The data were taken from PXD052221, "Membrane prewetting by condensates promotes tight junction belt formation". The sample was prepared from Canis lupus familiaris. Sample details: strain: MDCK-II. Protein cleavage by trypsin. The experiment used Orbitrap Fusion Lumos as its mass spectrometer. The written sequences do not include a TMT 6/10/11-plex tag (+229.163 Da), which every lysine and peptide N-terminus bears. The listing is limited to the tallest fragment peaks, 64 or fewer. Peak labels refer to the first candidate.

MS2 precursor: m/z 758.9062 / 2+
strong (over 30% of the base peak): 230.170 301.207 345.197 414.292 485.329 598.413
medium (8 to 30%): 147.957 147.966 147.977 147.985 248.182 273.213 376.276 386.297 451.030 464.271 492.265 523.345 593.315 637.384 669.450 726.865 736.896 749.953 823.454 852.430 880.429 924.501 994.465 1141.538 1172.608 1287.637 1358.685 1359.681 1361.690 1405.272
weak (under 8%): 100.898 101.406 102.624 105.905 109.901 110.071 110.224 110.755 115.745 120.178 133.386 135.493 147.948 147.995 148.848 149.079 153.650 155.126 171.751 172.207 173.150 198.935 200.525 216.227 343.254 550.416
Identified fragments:
| m/z | ion |
|---|---|
| 376.276 | y1 |
| 523.345 | y2 |
| 637.384 | y3 |
| 823.454 | y5 |
| 924.501 | y6 |
| 1172.608 | y8 |
| 345.197 | b1 |
| 492.265 | b2 |
| 593.315 | b3 |
| 880.429 | b6 |
| 994.465 | b7 |
| 1141.538 | b8 |
| 464.271 | a2 |
| 852.430 | a6 |
| 230.170 | intact tag |
Proposed peptides:
- DFTTGENFK (99%)
PTMs: only the fixed ones
Chemical formula: C63[13C]8H107N13[15N]2O21
Calculated monoisotopic mass: 1515.7975 Da
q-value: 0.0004
Protein's organism: Canis lupus
Neutral mass: 1515.798 Da
Residues whose order the peaks leave open: G5-E6